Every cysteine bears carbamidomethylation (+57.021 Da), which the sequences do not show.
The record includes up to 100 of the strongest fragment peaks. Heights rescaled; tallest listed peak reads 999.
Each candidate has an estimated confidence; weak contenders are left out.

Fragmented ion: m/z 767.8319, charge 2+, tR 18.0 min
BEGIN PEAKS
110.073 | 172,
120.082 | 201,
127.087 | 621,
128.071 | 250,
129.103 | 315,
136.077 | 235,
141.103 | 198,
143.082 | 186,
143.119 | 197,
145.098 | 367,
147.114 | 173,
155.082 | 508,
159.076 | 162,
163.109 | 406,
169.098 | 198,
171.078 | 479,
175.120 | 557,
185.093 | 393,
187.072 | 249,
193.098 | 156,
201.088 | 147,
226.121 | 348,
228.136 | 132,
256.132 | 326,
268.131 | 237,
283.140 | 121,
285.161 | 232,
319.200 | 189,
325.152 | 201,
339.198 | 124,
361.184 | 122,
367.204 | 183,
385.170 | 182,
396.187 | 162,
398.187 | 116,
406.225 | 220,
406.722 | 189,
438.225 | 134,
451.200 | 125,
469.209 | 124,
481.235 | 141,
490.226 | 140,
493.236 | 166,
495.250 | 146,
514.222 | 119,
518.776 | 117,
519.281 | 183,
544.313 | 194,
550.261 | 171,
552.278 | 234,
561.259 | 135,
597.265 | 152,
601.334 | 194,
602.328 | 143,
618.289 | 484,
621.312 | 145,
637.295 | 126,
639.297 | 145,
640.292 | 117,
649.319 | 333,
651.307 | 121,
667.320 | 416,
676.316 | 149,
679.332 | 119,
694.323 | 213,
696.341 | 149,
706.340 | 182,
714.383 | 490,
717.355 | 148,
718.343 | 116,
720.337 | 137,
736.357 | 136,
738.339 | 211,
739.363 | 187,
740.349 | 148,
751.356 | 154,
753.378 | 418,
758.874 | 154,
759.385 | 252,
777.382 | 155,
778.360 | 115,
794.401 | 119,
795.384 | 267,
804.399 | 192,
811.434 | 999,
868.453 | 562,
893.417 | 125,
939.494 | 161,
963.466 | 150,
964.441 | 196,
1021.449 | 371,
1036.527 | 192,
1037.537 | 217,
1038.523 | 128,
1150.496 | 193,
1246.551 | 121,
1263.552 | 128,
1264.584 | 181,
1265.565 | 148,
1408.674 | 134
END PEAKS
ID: [+42.0106]-AAAEEGCSVGAEADR (0.99)
Formula: C59H95N19O27S
Matched intensity: 16%
Bond coverage: 11 of 14
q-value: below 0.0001
Protein match: Peroxisomal biogenesis factor 19 (PEX19, P40855)
Taxon: Homo sapiens
Observed mass: 1533.649 Da
Stretches of unproven order: A1-A2, G6-C7, A13-D14
Fragment annotation:
| m/z | ion |
|---|---|
| 175.120 | y1 |
| 618.289 | y6 |
| 185.093 | b2 |
| 1021.449 | y10 |
| 256.132 | b3 |
| 1150.496 | y11 |
| 804.399 | y8 |
| 385.170 | b4 |
| 717.355 | y7 |
| 490.226 | y4 |
| 561.259 | y5 |
| 228.136 | a3 |
| 361.184 | y3 |
| 514.222 | b5 |

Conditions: The biological source of the sample is Homo sapiens. Recorded for this sample: material: kidney biopsy, formalin-fixed paraffin-embedded; clinical group: focal segmental glomerulosclerosis (children). The peptides result from digestion with trypsin. Spectra from Q Exactive HF, fragmentation method HCD.